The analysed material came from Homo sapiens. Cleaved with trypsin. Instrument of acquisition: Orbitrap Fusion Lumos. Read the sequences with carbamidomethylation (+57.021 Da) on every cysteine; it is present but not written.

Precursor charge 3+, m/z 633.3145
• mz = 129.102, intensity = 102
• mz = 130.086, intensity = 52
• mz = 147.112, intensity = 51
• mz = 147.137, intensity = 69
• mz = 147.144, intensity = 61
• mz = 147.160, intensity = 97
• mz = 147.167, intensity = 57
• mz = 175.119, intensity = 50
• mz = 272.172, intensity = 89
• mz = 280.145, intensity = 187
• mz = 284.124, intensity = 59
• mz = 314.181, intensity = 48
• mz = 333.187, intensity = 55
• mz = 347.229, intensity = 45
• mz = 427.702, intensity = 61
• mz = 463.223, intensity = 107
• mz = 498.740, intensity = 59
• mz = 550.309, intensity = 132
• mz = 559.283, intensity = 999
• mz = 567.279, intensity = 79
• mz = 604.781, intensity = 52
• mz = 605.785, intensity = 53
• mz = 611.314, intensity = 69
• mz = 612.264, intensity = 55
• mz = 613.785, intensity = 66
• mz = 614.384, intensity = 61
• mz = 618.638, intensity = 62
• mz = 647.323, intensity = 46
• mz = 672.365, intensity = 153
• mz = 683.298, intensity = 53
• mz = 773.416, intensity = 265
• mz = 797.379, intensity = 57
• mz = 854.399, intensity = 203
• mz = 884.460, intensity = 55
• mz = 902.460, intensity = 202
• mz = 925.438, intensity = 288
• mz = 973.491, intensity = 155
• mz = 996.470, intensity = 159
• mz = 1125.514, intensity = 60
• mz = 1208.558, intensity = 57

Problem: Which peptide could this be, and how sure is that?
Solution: KGGAPAEGEGAAETLPEASR - 99%

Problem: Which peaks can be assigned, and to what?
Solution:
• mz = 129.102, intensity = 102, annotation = unknown
• mz = 130.086, intensity = 52, annotation = unknown
• mz = 147.112, intensity = 51, annotation = unknown
• mz = 147.137, intensity = 69, annotation = unknown
• mz = 147.144, intensity = 61, annotation = unknown
• mz = 147.160, intensity = 97, annotation = unknown
• mz = 147.167, intensity = 57, annotation = unknown
• mz = 175.119, intensity = 50, annotation = y1+
• mz = 272.172, intensity = 89, annotation = unknown
• mz = 280.145, intensity = 187, annotation = y5++
• mz = 284.124, intensity = 59, annotation = unknown
• mz = 314.181, intensity = 48, annotation = b4+
• mz = 333.187, intensity = 55, annotation = y3+
• mz = 347.229, intensity = 45, annotation = unknown
• mz = 427.702, intensity = 61, annotation = b10++
• mz = 463.223, intensity = 107, annotation = b11++
• mz = 498.740, intensity = 59, annotation = b12++
• mz = 550.309, intensity = 132, annotation = unknown
• mz = 559.283, intensity = 999, annotation = y5+
• mz = 567.279, intensity = 79, annotation = unknown
• mz = 604.781, intensity = 52, annotation = b14-H2O++
• mz = 605.785, intensity = 53, annotation = unknown
• mz = 611.314, intensity = 69, annotation = b7+
• mz = 612.264, intensity = 55, annotation = unknown
• mz = 613.785, intensity = 66, annotation = b14++
• mz = 614.384, intensity = 61, annotation = unknown
• mz = 618.638, intensity = 62, annotation = unknown
• mz = 647.323, intensity = 46, annotation = unknown
• mz = 672.365, intensity = 153, annotation = y6+
• mz = 683.298, intensity = 53, annotation = unknown
• mz = 773.416, intensity = 265, annotation = y7+
• mz = 797.379, intensity = 57, annotation = b9+
• mz = 854.399, intensity = 203, annotation = b10+
• mz = 884.460, intensity = 55, annotation = unknown
• mz = 902.460, intensity = 202, annotation = y8+
• mz = 925.438, intensity = 288, annotation = b11+
• mz = 973.491, intensity = 155, annotation = y9+
• mz = 996.470, intensity = 159, annotation = b12+
• mz = 1125.514, intensity = 60, annotation = b13+
• mz = 1208.558, intensity = 57, annotation = b14-H2O+

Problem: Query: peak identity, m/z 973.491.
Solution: mz=973.491; ion=y9+; description=the last 9 residues (AETLPEASR), charge 1+

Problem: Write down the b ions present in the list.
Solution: b4, b7, b9, b10, b11, b12, b13 and b14.